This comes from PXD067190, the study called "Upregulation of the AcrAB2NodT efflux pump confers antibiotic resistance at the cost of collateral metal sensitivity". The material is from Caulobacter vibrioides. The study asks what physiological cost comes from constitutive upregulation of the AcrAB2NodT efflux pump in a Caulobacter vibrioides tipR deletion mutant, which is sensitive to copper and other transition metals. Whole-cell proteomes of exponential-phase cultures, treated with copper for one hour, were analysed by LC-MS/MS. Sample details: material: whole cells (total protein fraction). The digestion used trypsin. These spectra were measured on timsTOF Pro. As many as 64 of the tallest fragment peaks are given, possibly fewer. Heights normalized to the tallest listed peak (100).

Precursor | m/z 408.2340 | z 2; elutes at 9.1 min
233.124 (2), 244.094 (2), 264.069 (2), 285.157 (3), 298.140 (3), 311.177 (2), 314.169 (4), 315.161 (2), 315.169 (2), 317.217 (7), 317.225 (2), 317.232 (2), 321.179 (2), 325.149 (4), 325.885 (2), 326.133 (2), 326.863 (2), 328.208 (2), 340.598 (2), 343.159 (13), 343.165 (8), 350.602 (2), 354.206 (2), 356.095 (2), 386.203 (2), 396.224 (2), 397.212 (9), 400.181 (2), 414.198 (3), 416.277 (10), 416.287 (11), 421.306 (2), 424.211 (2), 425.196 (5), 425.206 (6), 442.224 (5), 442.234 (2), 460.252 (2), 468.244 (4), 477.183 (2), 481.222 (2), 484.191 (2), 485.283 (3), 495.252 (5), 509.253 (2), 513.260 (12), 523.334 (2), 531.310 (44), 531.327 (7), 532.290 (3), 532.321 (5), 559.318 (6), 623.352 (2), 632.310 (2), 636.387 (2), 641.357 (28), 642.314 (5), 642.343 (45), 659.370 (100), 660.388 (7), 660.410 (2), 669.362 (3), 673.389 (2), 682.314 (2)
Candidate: GVQDVVAK [0.98]
Modified residues: none | Chemical formula: C35H62N10O12 | Precursor mass error: -1.7 ppm | Share of listed intensity explained: 61% | Precursor neutral mass: 814.453 Da | Termini: one end was not made by the enzyme
Fragment ions:
659.370  y6
642.343  y6-NH3
531.310  y5
641.357  y6-H2O
343.159  int VQD
416.287  y4
317.217  y3
314.169  int DVV
669.362  b7
285.157  b3
321.179  y6-H2O++
400.181  b4
244.094  int QD